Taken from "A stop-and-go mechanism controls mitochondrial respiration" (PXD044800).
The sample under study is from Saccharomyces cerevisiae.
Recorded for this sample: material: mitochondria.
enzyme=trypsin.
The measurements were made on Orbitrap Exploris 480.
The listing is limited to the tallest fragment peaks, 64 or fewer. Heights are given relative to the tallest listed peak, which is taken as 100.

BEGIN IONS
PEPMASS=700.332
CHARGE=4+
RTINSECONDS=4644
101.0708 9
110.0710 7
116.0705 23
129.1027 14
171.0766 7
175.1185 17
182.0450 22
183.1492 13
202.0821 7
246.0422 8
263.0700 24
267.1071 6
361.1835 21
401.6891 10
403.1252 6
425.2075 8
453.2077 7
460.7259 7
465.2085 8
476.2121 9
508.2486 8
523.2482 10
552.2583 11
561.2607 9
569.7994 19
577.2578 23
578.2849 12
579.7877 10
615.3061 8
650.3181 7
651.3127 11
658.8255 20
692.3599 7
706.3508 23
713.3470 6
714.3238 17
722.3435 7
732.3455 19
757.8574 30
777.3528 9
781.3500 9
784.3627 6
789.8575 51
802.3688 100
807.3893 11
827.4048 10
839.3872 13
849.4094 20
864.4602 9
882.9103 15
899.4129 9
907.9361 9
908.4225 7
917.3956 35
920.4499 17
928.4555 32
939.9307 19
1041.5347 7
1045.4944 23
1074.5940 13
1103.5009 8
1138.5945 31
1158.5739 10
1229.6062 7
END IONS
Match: TPHEIQE(me)ANSVDM(ox)SALKDPQTDADR, probability 90%
Intensity explained: 69%
Backbone bonds with an ion: 19 of 24
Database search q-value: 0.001
From protein: Cytochrome b-c1 complex subunit Rieske, mitochondrial (RIP1, P08067)
Position in protein: 122-146
Taxon: Saccharomyces cerevisiae
Observed mass: 2797.299 Da
Order not fixed by the main ion series: T1-E4, P19-Q20, A23-D24
Peak labels:
101.0708 → imm. Q
110.0710 → imm. H
175.1185 → y_1
202.0821 → int. NS
263.0700 → int. DM(ox)
267.1071 → int. HE
361.1835 → y_3
401.6891 → y_7(2+)
425.2075 → b_7(2+)
460.7259 → b_8(2+)
465.2085 → b_4
476.2121 → y_4
508.2486 → int. HEIQ
523.2482 → y_9(2+)
552.2583 → b_10-H2O(2+)
561.2607 → b_10(2+)
577.2578 → y_5
578.2849 → b_5
579.7877 → y_10(2+)
615.3061 → y_11(2+)
650.3181 → y_12-NH3(2+)
658.8255 → y_12(2+)
706.3508 → b_6
732.3455 → y_13(2+)
757.8574 → y_14-CH4SO(2+)
781.3500 → y_14-NH3(2+)
784.3627 → y_7-H2O
789.8575 → y_14(2+)
802.3688 → y_7
807.3893 → y_15-CH4SO(2+)
839.3872 → y_15(2+)
849.4094 → b_7
882.9103 → y_16(2+)
917.3956 → y_8
920.4499 → b_8
939.9307 → y_17(2+)
1045.4944 → y_9
1103.5009 → b_10-H2O
1158.5739 → y_10
1229.6062 → y_11